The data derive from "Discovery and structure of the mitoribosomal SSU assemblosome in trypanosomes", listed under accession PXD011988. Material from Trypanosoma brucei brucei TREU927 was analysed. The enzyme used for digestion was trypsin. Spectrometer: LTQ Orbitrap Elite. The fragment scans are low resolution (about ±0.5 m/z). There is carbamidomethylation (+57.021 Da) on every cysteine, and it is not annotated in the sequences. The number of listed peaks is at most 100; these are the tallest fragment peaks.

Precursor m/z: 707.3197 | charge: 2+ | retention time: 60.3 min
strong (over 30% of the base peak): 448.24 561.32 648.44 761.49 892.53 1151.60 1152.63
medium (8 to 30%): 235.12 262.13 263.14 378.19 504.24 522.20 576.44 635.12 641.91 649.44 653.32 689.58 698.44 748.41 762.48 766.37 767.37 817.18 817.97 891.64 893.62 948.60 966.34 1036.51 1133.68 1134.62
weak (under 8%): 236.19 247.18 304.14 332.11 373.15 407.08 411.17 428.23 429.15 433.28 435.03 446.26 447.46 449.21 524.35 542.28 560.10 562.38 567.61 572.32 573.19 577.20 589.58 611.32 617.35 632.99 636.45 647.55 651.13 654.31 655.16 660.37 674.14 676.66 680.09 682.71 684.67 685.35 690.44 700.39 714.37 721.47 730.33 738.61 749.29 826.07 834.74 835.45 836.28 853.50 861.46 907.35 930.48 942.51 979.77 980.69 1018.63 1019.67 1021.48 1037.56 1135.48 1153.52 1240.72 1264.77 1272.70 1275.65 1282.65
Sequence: MMDGSMLSLWSR (99%)
Modifications: none
Theoretical neutral mass: 1412.6251 Da
Precursor mass error: -0.2 ppm
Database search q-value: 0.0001
Species: Trypanosoma brucei
Order not fixed by the main ion series: G4-S5, S11-R12
Identified fragments:
y2: 262.13
y3: 448.24
y4: 561.32
y5: 648.44
y6: 761.49
y7: 892.53
y9: 1036.51
y10: 1151.60
y10++: 576.44
y11: 1282.65
y11++: 641.91
b2: 263.14
b3: 378.19
b5: 522.20
b6: 653.32
b7: 766.37
b8: 853.50
b9: 966.34
y9-H2O: 1018.63
y10-H2O: 1133.68
b5-H2O: 504.24
b7-H2O: 748.41
b8-H2O: 835.45
a2: 235.12
prec-H2O++: 698.44
y3 isotope: 449.21
y4 isotope: 562.38
y5 isotope: 649.44
b6 isotope: 654.31
b7-H2O isotope: 749.29
y6 isotope: 762.48
b7 isotope: 767.37
b8-H2O isotope: 836.28
y7 isotope: 893.62
y9 isotope: 1037.56
y10 isotope: 1152.63